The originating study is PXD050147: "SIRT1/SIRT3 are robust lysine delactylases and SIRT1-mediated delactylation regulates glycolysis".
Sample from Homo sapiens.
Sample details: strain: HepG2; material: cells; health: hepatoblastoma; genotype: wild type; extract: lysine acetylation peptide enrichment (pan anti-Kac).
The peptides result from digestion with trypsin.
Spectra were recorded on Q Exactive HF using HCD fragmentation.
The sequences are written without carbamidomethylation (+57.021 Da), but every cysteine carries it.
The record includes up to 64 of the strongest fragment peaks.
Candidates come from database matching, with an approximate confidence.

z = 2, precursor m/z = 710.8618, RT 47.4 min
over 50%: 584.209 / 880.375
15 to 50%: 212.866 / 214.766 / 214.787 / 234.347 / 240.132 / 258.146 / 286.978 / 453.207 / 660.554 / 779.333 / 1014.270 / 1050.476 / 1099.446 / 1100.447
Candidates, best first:
1. ISGLK[+42.0106]TSMAEGER | 90%
Mods: acetylation on K5; Share of listed intensity explained: 43%; Bond coverage: 4 of 12; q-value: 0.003; Taxon: Homo sapiens; Precursor neutral mass: 1419.709 Da
Fragment ions: 779.333 [y7]; 880.375 [y8]; 1050.476 [y9]; 258.146 [b3]; 240.132 [b3-H2O]